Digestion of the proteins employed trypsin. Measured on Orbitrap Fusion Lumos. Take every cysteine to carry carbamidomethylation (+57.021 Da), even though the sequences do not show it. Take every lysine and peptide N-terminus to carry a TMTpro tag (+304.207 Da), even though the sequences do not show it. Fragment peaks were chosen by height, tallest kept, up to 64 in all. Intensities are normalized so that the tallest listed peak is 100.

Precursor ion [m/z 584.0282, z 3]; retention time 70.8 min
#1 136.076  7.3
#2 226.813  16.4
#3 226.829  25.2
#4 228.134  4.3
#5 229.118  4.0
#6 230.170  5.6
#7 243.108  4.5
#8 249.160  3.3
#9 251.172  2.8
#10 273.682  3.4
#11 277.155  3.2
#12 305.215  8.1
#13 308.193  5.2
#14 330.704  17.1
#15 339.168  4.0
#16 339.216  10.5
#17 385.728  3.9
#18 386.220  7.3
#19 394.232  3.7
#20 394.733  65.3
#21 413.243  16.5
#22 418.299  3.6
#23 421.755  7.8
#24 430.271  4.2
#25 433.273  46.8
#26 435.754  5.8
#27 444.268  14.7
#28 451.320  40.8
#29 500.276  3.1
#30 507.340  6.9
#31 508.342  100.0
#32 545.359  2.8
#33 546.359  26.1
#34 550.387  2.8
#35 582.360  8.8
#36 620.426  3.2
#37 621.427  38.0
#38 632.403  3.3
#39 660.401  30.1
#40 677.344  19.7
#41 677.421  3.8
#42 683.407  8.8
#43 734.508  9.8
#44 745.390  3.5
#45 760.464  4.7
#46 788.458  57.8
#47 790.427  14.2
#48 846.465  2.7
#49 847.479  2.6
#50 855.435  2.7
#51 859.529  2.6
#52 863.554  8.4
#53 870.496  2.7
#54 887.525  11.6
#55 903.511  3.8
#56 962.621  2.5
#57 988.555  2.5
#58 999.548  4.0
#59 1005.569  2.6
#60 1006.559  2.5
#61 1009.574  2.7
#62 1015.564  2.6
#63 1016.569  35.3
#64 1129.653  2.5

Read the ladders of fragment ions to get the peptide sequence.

The neutral mass calculated from the precursor m/z 584.0282 and charge 3+ is 1749.063 Da.

y ladder (C-terminus first), start = water + proton (19.018):
y1 451.320: +432.302 = K(+304.21)
y2 508.342: +57.022 = G
y3 621.427: +113.085 = L/I
y4 734.508: +113.081 = L/I
y5 863.554: +129.046 = E
y6 962.621: +99.067 = V
From the last y ion to the intact peptide (MH+): 787.45 = a gap of unknown composition

b ions in order from the N-terminus, measured from a proton (1.007):
b1 433.273: +432.266 = Q with the terminal +304.21
b2 546.359: +113.086 = L/I
b3 660.401: +114.042 = N
b4 788.458: +128.057 = Q
b5 887.525: +99.067 = V
b6 1016.569: +129.044 = E
b7 1129.653: +113.084 = L/I
How far from the last b ion to MH+ minus water? 602.41 = a gap of unknown composition

The peptide assignment is QLNQVEILGK, for which the calculated mass is 1749.065 Da. The ladders do not distinguish L from I.

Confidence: very high
Peak annotations: y1+ +K = 451.320; y2+ +G = 508.342; y3+ +L = 621.427; y4+ +I = 734.508; y5+ +E = 863.554; y6+ +V = 962.621; b1+ +Q = 433.273; b2+ +L = 546.359; b3+ +N = 660.401; b4+ +Q = 788.458; b5+ +V = 887.525; b6+ +E = 1016.569; b7+ +I = 1129.653; b5-NH3+ = 870.496; b6-NH3+ = 999.548; a3+ = 632.403; a4+ = 760.464; a5+ = 859.529; internal LN = 228.134; internal VE = 229.118; internal NQ = 243.108; internal EILG = 413.243; intact tag = 305.215